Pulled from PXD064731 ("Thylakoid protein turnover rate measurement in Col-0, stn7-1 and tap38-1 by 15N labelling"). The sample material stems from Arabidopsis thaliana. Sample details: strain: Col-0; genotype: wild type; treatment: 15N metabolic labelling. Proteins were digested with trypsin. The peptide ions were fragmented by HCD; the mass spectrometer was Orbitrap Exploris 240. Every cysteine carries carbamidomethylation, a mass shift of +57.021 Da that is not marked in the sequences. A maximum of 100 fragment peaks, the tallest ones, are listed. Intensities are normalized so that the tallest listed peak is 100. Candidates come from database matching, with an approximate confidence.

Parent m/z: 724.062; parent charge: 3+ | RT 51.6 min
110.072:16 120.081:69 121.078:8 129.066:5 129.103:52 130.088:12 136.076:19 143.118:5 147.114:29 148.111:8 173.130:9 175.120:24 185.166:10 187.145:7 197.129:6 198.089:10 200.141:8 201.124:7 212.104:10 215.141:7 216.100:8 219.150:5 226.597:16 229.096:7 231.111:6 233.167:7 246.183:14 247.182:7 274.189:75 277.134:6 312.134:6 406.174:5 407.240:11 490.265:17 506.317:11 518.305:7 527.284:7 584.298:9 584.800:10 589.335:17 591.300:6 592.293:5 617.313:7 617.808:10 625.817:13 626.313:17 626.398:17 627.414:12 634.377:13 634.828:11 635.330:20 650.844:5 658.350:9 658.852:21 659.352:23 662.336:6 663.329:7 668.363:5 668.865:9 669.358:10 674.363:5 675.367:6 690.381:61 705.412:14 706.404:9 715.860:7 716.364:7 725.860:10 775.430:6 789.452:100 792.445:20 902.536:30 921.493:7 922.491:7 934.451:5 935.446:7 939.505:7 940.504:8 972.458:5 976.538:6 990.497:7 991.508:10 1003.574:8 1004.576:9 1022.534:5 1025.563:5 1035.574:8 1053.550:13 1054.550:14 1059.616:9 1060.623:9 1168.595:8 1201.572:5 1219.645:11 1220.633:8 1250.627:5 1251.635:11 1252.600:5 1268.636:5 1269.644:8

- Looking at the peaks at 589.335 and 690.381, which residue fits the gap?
  Delta = 101.046; match: threonine (T) (residue mass 101.048).

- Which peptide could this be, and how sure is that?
  GVIHVQASFNNTIVTVTDVR (prob. 99%)

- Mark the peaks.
  175.120 y1, 274.189 y2, 490.265 y4, 589.335 y5, 690.381 y6, 789.452 y7, 902.536 y8, 1003.574 y9, 407.240 b4, 506.317 b5, 634.377 b6, 705.412 b7, 792.445 b8, 939.505 b9, 1053.550 b10, 527.284 b10++, 584.298 b11++, 1268.636 b12, 634.828 b12++, 921.493 b9-H2O, 922.491 b9-NH3, 1250.627 b12-H2O, 1251.635 b12-NH3, 625.817 b12-H2O++, 626.313 b12-NH3++, 940.504 b18-NH3++, 129.103 a2, 1025.563 a10, 173.130 int VT-CO, 187.145 int TI-CO, 197.129 int TI-H2O, 198.089 int NT-H2O, 201.124 int VT, 215.141 int TI, 216.100 int NT, 229.096 int NN, 110.072 immonium H, 120.081 immonium F, 584.800 b11++ isotope, 1004.576 y9 isotope, 1054.550 b10 isotope, 1269.644 b12 isotope

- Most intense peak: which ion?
  The ion y7 gives the peak at m/z 789.452; it corresponds to the last 7 residues (VTVTDVR), charge 1+.

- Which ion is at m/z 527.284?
  What appears at m/z 527.284 is b10++, namely the first 10 residues (GVIHVQASFN), charge 2+.